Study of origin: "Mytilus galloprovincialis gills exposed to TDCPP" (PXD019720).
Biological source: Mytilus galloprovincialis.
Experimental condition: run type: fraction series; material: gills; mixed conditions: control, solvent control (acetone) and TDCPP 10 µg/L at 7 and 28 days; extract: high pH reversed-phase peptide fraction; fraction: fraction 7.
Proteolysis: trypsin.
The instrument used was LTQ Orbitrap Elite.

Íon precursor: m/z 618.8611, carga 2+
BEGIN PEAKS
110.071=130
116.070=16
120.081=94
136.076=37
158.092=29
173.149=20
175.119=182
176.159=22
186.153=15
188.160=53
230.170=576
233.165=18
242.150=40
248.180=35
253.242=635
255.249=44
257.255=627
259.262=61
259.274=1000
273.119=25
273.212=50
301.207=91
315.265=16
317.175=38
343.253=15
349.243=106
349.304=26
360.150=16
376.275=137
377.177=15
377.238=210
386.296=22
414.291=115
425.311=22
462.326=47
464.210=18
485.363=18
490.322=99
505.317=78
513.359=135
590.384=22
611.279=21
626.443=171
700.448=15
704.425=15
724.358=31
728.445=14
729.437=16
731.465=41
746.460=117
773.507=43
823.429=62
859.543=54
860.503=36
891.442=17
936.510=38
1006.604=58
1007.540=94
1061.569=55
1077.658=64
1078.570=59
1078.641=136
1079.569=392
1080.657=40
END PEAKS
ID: (tmt)-AIVLFSSDR
Match confidence: almost certain
Mods: a TMT 6/10/11-plex tag on the N-terminus; Monoisotopic mass: 1235.7077 Da; Bond coverage: 7 of 8; Protein match: COUP transcription factor 2 (MGAL_10B094152, A0A8B6CBL8); Location: 357-365; Protein's organism: Mytilus galloprovincialis; Observed mass: 1235.708 Da; Residues whose order the peaks leave open: S7-D8
Peak identities:
- 175.119: y1
- 377.177: y3
- 464.210: y4
- 611.279: y5
- 724.358: y6
- 823.429: y7
- 936.510: y8
- 301.207: b1
- 414.291: b2
- 513.359: b3
- 626.443: b4
- 773.507: b5
- 158.092: y1-NH3
- 273.119: y2-NH3
- 360.150: y3-NH3
- 273.212: a1
- 386.296: a2
- 485.363: a3
- 120.081: imm(F)
- 230.170: tag ion